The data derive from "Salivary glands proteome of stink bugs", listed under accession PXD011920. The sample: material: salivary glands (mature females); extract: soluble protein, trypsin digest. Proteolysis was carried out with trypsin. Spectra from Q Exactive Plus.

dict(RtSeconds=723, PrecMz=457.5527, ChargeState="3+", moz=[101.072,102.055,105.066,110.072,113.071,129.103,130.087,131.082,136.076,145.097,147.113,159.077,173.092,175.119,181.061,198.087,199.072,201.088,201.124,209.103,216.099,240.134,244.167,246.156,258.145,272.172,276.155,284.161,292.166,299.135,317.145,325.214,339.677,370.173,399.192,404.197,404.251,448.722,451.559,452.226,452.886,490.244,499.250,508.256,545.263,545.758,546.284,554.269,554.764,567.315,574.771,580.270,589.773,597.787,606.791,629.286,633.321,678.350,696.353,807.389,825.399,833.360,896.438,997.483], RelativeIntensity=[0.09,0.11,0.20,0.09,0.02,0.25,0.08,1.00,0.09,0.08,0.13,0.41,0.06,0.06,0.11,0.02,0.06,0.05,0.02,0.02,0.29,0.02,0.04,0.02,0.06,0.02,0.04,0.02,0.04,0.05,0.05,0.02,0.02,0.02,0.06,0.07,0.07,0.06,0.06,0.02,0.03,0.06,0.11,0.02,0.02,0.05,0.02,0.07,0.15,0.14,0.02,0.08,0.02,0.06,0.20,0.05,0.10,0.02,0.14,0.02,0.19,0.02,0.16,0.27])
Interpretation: SASQTAEEYKEK
Certainty: confident, 99%
PTMs: none
Molecular formula: C57H91N15O24
Precursor error: +0.1 ppm
Order taken from the database: S1-A2, S3-Q4
Ions assigned:
* 101.07 = imm Q
* 102.06 = imm E
* 129.10 = y1-H2O
* 130.09 = y1-NH3
* 131.08 = a2
* 136.08 = imm Y
* 145.10 = int. TA-CO
* 147.11 = y1
* 159.08 = b2
* 173.09 = int. TA
* 198.09 = int. SQ-H2O
* 201.09 = int. AE
* 216.10 = int. SQ
* 258.15 = y2-H2O
* 276.16 = y2
* 284.16 = y4++
* 292.17 = int. YK
* 299.14 = int. SQT-H2O
* 317.15 = int. SQT
* 339.68 = y5-H2O++
* 404.20 = y6-H2O++
* 404.25 = y3
* 448.72 = y7++
* 490.24 = y8-H2O++
* 499.25 = y8++
* 554.27 = y9-H2O++
* 554.76 = y9-NH3++
* 567.32 = y4
* 597.79 = y10-H2O++
* 606.79 = y10++
* 678.35 = y5-H2O
* 696.35 = y5
* 807.39 = y6-H2O
* 825.40 = y6
* 896.44 = y7
* 997.48 = y8